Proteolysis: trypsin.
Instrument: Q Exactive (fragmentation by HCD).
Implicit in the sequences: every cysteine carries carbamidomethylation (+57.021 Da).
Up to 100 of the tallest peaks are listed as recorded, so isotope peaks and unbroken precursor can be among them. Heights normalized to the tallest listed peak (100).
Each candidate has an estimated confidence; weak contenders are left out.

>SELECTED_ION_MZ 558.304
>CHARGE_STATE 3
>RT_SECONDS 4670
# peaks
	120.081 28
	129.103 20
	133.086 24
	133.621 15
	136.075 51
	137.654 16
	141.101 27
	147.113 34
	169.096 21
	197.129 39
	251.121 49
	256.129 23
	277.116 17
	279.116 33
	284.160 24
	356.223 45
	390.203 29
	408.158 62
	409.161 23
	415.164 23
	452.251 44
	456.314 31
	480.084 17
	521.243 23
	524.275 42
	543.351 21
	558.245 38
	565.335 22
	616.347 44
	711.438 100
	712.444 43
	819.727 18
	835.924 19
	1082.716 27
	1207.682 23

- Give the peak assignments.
  120.08 = immonium F; 129.10 = y1-18; 141.10 = int(PA-28); 147.11 = y1; 169.10 = int(PA); 197.13 = int(PV); 251.12 = a2; 256.13 = int(PAS); 277.12 = int(FE); 279.12 = b2; 284.16 = int(SPV); 356.22 = y7^2+; 390.20 = int(FEL); 408.16 = b3; 409.16 = b3 isotope; 452.25 = int(PASPV); 456.31 = y4; 521.24 = b4; 543.35 = y5; 565.34 = int(PASPVI); 711.44 = y7; 712.44 = y7 isotope

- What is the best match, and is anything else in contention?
  MFELVDNIPASPVIK
ID confidence: 99%

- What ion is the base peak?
  The signal at m/z 711.438 corresponds to y7, namely the last 7 residues (PASPVIK), charge 1+.

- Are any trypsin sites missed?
  No missed sites.

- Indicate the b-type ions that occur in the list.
  b2, b3 and b4.